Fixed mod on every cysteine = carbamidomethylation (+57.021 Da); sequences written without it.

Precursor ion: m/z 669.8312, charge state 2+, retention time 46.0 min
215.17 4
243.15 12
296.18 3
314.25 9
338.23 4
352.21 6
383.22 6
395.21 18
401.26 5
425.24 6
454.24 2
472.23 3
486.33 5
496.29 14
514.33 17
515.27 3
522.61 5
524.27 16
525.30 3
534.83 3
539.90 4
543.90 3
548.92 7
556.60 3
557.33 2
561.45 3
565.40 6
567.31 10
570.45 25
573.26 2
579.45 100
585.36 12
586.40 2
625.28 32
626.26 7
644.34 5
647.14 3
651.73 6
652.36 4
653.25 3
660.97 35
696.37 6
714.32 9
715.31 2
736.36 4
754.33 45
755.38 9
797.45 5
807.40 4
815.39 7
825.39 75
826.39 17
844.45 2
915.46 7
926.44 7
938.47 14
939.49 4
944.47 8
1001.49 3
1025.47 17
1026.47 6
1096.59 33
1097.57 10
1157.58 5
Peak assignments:
338.23: y2+
395.21: y3+
524.27: y4+
625.28: y5+
754.33: y6+
825.39: y7+
938.47: y8+
1025.47: y9+
1096.59: y10+
548.92: y10++
243.15: b2+
314.25: b3+
401.26: b4+
514.33: b5+
585.36: b6+
714.32: b7+
815.39: b8+
944.47: b9+
1001.49: b10+
1157.58: b11+
579.45: b11++
736.36: y6-H2O+
807.40: y7-H2O+
296.18: b3-H2O+
383.22: b4-H2O+
496.29: b5-H2O+
567.31: b6-H2O+
696.37: b7-H2O+
797.45: b8-H2O+
926.44: b9-H2O+
570.45: b11-H2O++
215.17: a2+
486.33: a5+
557.33: a6+
660.97: parent-H2O++
515.27: b5+ isotope
525.30: y4+ isotope
586.40: b6+ isotope
626.26: y5+ isotope
715.31: b7+ isotope
755.38: y6+ isotope
826.39: y7+ isotope
939.49: y8+ isotope
1026.47: y9+ isotope
1097.57: y10+ isotope
Peptide matches:
1) LEASLAETEGRY | 99%
Modifications: none
Formula: C57H91N15O22
Calculated mass: 1337.6463 Da
Precursor error: +1.1 ppm
Backbone bonds with an ion: 10 of 11
Protein: Keratin, type I cytoskeletal 10 (KRT10, P13645)
Termini: one end was not made by the enzyme

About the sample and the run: Taxonomy: Homo sapiens. Experimental condition: method: Orbitrap Fusion Lumos, chymotrypsin digest, CID. Enzyme used for proteolysis: chymotrypsin. Fragmentation method: CID. The fragment scans are low resolution (about ±0.5 m/z).